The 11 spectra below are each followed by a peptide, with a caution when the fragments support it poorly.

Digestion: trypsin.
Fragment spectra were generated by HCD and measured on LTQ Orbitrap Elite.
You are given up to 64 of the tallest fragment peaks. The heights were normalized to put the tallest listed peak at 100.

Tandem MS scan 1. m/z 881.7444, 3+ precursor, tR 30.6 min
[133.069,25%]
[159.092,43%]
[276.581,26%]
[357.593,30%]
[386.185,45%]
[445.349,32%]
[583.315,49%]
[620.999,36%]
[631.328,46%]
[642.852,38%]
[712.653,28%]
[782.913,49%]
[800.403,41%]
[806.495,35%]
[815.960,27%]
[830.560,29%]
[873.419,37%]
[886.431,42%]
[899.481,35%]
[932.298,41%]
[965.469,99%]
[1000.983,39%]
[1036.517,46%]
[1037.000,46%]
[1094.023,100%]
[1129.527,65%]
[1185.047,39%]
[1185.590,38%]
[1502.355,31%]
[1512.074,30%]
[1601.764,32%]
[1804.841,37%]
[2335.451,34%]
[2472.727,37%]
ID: WAQADAASAAVESADYHVTTSQHAR [0.90]
Theoretical neutral mass: 2642.2110 Da
Order not shown by the fragments: W1-Q3, D5-A6, S8-A9, A10-V11, E12-Y16, T19-R25
Ion assignments: y21(2+) at 1094.023; y18(2+) at 965.469; y22(2+) at 1129.527; y9 at 1036.517; b3 at 386.185; imm. W at 159.092; y16(2+) at 886.431; y7 at 800.403; y23-NH3(2+) at 1185.047; y19(2+) at 1000.983; y8 at 899.481; y14 at 1601.764

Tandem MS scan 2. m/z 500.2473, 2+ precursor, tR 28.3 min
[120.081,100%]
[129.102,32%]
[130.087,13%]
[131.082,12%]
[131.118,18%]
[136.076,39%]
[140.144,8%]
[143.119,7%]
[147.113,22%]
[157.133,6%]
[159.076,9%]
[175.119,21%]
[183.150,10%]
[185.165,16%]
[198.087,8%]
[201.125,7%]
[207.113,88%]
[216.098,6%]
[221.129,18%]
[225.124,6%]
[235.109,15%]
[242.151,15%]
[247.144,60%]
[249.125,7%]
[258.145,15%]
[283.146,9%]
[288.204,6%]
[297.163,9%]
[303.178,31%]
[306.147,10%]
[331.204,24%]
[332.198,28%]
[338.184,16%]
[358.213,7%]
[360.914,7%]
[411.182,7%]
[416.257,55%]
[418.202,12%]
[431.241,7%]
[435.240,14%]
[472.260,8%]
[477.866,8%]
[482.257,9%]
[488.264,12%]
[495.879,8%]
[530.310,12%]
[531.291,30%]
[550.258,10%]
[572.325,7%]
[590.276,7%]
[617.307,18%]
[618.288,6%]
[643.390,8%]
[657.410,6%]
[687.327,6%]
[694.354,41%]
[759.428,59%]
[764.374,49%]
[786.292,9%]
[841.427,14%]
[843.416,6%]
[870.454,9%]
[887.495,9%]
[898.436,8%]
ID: TGFYLDQR [0.99]
Theoretical neutral mass: 998.4821 Da
Order not shown by the fragments: none
Ion assignments: imm. F at 120.081; y5 at 694.354; imm. Y at 136.076; y2 at 303.178; y4 at 531.291; y1 at 175.119; y6 at 841.427; y3 at 418.202; a2 at 131.082; b3 at 306.147; b2 at 159.076; y7 at 898.436

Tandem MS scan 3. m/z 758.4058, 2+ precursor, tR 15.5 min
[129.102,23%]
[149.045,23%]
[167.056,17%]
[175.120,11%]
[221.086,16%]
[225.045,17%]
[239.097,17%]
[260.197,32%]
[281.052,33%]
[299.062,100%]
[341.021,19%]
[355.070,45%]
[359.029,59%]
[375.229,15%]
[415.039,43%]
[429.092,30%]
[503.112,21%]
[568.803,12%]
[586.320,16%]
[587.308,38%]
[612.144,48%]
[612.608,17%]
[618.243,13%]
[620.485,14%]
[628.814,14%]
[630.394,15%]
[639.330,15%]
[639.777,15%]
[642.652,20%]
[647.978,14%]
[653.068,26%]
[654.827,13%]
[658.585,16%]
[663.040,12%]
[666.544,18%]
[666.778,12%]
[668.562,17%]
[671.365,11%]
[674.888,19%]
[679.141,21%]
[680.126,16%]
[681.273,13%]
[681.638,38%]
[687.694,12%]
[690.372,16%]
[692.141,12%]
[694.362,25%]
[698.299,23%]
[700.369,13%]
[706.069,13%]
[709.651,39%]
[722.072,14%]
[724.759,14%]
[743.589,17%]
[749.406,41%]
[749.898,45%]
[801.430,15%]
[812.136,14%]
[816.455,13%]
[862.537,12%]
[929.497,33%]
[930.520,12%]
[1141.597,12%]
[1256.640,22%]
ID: KGNEGTITKPDDLK [0.90]
Theoretical neutral mass: 1514.7940 Da
Order not shown by the fragments: G2-I7, P10-D11, L13-K14
Ion assignments: prec-NH3(2+) at 749.898; prec-H2O(2+) at 749.406; y5 at 587.308; b9 at 929.497; y2 at 260.197; y13(2+) at 694.362; y1-H2O at 129.102; b12 at 1256.640; y3 at 375.229; b8 at 801.430; b12(2+) at 628.814; y7 at 816.455; b7 at 700.369; b11 at 1141.597

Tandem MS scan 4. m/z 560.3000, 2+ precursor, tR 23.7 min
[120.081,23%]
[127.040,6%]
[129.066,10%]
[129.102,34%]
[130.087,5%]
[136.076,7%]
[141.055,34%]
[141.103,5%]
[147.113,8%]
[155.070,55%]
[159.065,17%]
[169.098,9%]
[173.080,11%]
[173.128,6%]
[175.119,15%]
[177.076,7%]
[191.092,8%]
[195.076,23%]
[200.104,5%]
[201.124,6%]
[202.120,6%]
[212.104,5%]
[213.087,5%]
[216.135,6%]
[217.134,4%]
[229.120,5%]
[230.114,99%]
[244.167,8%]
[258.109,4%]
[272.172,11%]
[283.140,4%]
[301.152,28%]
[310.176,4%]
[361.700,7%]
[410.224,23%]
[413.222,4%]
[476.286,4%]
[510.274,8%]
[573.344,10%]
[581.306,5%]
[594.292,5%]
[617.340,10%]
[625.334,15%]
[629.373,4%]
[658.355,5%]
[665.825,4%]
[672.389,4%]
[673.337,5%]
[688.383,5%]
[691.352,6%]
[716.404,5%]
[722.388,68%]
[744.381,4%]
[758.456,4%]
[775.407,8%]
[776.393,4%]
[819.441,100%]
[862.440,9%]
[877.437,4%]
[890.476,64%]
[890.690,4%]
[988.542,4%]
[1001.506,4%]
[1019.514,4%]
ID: TQAPPPAFYK [0.90]
Theoretical neutral mass: 1118.5760 Da
Order not shown by the fragments: T1-Q2, P6-F8
Ion assignments: y7 at 819.441; b2 at 230.114; y6 at 722.388; y8 at 890.476; y1-H2O at 129.102; b3 at 301.152; y7(2+) at 410.224; imm. F at 120.081; y5 at 625.334; int. AP at 169.098; y4-H2O at 510.274; y1 at 147.113; y6(2+) at 361.700; imm. Y at 136.076; a2 at 202.120; b2-H2O at 212.104; b2-NH3 at 213.087; int. AP-CO at 141.103; int. PPPAFY at 673.337; int. QA at 200.104; y1-NH3 at 130.087; y9-NH3 at 1001.506; y2 at 310.176; b3-H2O at 283.140; int. PPAF at 413.222

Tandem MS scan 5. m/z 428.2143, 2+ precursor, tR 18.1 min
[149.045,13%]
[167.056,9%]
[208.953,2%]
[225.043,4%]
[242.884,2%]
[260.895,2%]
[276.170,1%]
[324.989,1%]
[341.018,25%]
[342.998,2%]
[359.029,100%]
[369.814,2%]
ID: SLHQLEE [0.60]
Ion assignments: no ion series assigned

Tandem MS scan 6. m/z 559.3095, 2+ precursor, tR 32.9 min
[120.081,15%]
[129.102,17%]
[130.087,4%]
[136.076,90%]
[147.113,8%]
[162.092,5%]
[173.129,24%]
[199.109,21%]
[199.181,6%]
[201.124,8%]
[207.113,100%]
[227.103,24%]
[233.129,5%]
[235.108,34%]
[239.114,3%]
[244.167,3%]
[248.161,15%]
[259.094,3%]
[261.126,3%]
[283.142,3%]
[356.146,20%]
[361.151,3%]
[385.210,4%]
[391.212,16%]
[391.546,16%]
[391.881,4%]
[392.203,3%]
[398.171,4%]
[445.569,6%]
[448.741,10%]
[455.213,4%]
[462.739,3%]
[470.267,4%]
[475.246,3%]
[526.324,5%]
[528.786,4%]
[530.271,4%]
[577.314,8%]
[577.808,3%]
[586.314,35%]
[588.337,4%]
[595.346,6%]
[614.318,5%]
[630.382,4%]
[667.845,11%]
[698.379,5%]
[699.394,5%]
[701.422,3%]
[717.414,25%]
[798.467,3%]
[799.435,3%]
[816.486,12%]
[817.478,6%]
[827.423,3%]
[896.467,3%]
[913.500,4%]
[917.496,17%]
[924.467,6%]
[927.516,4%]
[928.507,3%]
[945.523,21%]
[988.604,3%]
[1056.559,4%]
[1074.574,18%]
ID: TVSEILDNVK [0.90]
Theoretical neutral mass: 1116.6027 Da
Order not shown by the fragments: T1-V2, S3-E4, L6-V9
Ion assignments: a2 at 173.129; y1-H2O at 129.102; y8 at 917.496; b2 at 201.124; y1 at 147.113; y1-NH3 at 130.087; y5 at 588.337; y6 at 701.422

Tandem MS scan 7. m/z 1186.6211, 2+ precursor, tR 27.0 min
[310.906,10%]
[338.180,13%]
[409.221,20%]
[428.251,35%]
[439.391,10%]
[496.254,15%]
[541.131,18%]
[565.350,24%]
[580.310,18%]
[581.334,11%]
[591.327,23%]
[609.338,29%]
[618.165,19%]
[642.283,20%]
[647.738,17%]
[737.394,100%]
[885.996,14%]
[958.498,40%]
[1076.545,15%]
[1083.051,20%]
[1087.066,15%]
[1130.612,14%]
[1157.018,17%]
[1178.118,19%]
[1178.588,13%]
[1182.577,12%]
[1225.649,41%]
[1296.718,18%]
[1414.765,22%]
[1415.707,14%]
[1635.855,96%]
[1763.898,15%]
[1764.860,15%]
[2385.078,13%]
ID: ISHASLQPGGQAPVAPSAINAETR [0.90]
Theoretical neutral mass: 2371.2244 Da
Order not shown by the fragments: I1-H3, P8-Q11, P13-A15, P16-R24
Ion assignments: b7 at 737.394; y17 at 1635.855; y12 at 1225.649; y9 at 958.498; b6 at 609.338; b6-H2O at 591.327; b15 at 1414.765; b4 at 409.221; prec-NH3(2+) at 1178.118; b11 at 1076.545; b5 at 496.254; y18 at 1763.898; b3 at 338.180

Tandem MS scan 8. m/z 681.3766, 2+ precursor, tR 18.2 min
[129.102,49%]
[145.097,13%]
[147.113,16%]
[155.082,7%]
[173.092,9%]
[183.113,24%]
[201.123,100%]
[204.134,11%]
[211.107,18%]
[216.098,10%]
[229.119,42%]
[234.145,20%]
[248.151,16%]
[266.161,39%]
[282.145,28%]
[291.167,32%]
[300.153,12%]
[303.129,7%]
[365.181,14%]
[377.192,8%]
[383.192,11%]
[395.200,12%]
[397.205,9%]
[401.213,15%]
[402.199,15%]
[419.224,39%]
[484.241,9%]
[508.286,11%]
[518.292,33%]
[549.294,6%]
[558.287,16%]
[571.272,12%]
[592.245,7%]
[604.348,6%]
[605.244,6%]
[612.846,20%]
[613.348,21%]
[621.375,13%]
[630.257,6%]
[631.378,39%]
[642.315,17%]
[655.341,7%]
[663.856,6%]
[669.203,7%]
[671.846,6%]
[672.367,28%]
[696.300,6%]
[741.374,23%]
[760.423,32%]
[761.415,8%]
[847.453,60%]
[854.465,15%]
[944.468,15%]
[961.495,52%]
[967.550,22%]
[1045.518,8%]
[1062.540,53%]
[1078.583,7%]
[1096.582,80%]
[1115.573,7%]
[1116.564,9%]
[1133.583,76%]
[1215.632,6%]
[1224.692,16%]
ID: HKELIVASSYSK [0.99]
Theoretical neutral mass: 1360.7351 Da
Order not shown by the fragments: none
Ion assignments: y10 at 1096.582; y1-H2O at 129.102; b2 at 266.161; y8-NH3(2+) at 419.224; prec-H2O(2+) at 672.367; y7 at 741.374; y9 at 967.550; y11(2+)+i at 613.348; y11(2+) at 612.846; y2 at 234.145; y6 at 642.315; y1 at 147.113; y11 at 1224.692; b2-H2O at 248.151; y8 at 854.465; b5 at 621.375; y5 at 571.272; b3 at 395.200; b4 at 508.286; y4 at 484.241; y3 at 397.205; b3-H2O at 377.192; y10-H2O at 1078.583; b5-NH3 at 604.348; b11 at 1215.632

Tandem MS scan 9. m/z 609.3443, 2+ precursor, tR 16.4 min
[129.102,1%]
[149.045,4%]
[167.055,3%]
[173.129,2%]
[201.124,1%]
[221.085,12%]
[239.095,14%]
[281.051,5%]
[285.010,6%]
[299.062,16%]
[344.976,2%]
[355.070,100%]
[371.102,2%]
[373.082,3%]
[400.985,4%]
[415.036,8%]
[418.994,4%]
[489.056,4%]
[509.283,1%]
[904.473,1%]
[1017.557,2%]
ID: TVLEKDNIASK [0.60]
Ion assignments: a2 at 173.129; y9 at 1017.557; b2 at 201.124; y9(2+) at 509.283; y8 at 904.473; y1-H2O at 129.102

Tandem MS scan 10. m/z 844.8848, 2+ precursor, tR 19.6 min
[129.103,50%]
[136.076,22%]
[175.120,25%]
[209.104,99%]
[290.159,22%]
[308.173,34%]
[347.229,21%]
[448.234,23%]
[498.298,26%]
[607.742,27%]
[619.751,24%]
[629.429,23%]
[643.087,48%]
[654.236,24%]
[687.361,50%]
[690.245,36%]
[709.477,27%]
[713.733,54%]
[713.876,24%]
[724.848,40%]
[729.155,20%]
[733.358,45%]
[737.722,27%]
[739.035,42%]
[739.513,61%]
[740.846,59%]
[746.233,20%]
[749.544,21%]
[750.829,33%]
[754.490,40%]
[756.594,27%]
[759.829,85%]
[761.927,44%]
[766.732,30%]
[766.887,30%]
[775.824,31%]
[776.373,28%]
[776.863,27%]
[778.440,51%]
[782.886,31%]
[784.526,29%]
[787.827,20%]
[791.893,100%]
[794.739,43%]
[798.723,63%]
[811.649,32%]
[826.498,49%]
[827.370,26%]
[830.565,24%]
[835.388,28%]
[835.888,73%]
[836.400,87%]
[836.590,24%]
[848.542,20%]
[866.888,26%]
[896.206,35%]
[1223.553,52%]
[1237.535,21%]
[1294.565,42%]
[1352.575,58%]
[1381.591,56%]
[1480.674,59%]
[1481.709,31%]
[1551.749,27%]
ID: AVHSGEYSDYQAYAK [0.80] or HAKEGNGFQEETWR [0.05]
Ion assignments (first sequence): y13(2+) at 759.829; prec-H2O(2+) at 835.888; y12 at 1381.591; y1-H2O at 129.103; y11 at 1294.565; b3 at 308.173; y13-H2O(2+) at 750.829; b3-H2O at 290.159; imm. Y at 136.076; b11 at 1237.535

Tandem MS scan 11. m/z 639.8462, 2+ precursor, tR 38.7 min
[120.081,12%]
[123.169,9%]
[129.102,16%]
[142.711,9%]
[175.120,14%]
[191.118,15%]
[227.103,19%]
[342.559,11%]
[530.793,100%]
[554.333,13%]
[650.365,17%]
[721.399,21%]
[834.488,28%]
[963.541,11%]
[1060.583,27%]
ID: AFPELAAEFKR [0.99]
Theoretical neutral mass: 1277.6768 Da
Order not shown by the fragments: A1-F2, A7-K10
Ion assignments: y9(2+) at 530.793; y7 at 834.488; y9 at 1060.583; y6 at 721.399; int. PE at 227.103; y5 at 650.365; a2 at 191.118; y1 at 175.120; imm. F at 120.081; y8 at 963.541